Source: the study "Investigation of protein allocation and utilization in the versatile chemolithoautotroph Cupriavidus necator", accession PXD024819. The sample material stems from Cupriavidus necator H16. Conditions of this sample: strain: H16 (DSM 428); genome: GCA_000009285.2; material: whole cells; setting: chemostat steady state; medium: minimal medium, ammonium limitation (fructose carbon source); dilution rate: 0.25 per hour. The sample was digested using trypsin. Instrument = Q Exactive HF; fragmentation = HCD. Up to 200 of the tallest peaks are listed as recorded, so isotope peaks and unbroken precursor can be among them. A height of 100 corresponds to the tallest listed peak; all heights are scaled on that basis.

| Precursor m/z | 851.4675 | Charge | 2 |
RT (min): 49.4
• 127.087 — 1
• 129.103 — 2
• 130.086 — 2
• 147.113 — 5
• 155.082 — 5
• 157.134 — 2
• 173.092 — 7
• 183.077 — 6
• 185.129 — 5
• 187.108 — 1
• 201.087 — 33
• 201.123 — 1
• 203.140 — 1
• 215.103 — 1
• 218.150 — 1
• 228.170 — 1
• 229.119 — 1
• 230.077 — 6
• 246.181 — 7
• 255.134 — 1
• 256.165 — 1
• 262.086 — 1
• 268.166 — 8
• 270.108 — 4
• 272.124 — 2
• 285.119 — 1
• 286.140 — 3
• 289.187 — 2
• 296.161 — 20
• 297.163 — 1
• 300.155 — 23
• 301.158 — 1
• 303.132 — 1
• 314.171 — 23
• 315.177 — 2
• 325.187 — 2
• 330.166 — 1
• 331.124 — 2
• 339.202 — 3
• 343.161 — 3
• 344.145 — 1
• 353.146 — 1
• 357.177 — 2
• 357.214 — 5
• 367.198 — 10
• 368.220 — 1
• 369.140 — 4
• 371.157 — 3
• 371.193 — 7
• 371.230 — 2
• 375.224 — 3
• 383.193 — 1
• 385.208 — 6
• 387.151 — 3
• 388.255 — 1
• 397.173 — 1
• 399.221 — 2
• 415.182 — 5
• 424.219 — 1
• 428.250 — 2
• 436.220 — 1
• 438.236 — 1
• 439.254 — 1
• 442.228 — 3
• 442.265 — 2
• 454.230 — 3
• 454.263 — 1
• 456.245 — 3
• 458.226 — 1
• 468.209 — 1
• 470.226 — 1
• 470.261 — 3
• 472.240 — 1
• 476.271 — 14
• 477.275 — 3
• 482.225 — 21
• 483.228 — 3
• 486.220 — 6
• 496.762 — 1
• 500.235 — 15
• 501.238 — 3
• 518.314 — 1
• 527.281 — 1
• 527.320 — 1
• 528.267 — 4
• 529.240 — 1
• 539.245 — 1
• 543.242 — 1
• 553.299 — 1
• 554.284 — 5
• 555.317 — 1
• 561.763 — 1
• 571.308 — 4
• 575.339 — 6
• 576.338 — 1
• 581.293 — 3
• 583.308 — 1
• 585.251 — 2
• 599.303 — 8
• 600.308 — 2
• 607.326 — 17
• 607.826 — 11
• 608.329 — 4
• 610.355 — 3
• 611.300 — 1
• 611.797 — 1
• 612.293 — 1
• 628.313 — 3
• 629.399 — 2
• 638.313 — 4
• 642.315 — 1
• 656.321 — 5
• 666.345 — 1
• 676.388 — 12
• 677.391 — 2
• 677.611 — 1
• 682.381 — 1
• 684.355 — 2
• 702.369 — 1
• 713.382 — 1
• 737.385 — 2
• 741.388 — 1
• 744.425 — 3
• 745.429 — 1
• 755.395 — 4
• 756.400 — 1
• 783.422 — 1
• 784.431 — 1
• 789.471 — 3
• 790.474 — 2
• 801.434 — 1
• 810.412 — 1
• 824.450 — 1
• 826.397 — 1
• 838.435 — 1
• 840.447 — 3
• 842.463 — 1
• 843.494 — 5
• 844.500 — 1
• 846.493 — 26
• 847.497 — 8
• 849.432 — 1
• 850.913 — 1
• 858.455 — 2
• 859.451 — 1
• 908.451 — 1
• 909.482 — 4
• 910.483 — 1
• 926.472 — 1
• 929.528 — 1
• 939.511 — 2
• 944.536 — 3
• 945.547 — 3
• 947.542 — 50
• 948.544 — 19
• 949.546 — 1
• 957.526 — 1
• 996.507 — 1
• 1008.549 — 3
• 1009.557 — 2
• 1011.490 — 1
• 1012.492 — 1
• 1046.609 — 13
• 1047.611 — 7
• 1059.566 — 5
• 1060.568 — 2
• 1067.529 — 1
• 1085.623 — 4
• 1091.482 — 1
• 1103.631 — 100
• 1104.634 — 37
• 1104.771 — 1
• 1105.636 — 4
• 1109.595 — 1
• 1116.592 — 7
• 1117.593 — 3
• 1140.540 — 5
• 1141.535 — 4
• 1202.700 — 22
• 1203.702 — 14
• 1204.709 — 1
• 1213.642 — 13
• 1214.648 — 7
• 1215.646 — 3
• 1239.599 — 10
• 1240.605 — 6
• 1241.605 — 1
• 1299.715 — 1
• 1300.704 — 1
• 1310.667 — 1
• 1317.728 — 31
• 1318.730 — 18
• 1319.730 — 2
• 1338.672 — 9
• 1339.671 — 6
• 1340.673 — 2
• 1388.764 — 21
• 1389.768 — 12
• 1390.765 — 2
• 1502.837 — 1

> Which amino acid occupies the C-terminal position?
K, lysine.

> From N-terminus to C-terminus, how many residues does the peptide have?
17 residues in total.

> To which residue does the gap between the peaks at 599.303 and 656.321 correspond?
Observed difference: 57.018. Matching residue: glycine (G). Residue mass: 57.021.

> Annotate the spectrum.
129.103,y1-H2O+
130.086,y1-NH3+
147.113,y1+
157.134,internal-AL-CO
173.092,a2+
183.077,b2-H2O+
185.129,internal-AL
187.108,internal-DV-CO
201.087,b2+
201.123,internal-VT
215.103,internal-DV
228.170,y2-H2O+
229.119,internal-EV
246.181,y2+
256.165,internal-ALA
272.124,internal-DVG
286.140,internal-ADV
296.161,b3-H2O+
297.163,b3-H2O+ isotope
300.155,internal-LAD
301.158,internal-LAD isotope
314.171,b3+
315.177,b3+ isotope
330.166,internal-VTE
343.161,internal-ADVG
357.214,y3-H2O+
367.198,b4-H2O+
371.193,internal-ALAD
371.230,internal-VTGL
375.224,y3+
385.208,b4+
399.221,internal-LADV
472.240,a5+
476.271,y4+
477.275,y4+ isotope
482.225,b5-H2O+
483.228,b5-H2O+ isotope
500.235,b5+
501.238,b5+ isotope
571.308,a6+
575.339,y5+
576.338,y5+ isotope
581.293,b6-H2O+
599.303,b6+
600.308,b6+ isotope
638.313,b7-H2O+
656.321,b7+
676.388,y6+
677.391,y6+ isotope
737.385,b8-H2O+
755.395,b8+
756.400,b8+ isotope
789.471,y7+
790.474,y7+ isotope
838.435,b9-H2O+
842.463,precursor-H2O++
846.493,y8+
847.497,y8+ isotope
929.528,y9-H2O+
947.542,y9+
948.544,y9+ isotope
949.546,y9+ 2nd isotope
1046.609,y10+
1047.611,y10+ isotope
1085.623,y11-H2O+
1103.631,y11+
1104.634,y11+ isotope
1105.636,y11+ 2nd isotope
1202.700,y12+
1203.702,y12+ isotope
1204.709,y12+ 2nd isotope
1299.715,y13-H2O+
1300.704,y13-NH3+
1317.728,y13+
1318.730,y13+ isotope
1319.730,y13+ 2nd isotope
1388.764,y14+
1389.768,y14+ isotope
1390.765,y14+ 2nd isotope

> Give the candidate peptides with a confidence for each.
EALADVGVTGLTVTEVK, 99%

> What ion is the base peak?
mz=1103.631; ion=y11+; description=the last 11 residues (GVTGLTVTEVK), charge 1+

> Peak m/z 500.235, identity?
m/z 500.235 is due to b5+, that is, the first 5 residues (EALAD), charge 1+.

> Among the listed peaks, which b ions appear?
b2, b3, b4, b5, b6, b7 and b8.

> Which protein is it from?
Nitrogen regulatory protein PII (glnK, Q0KDM3), residues 18 to 34.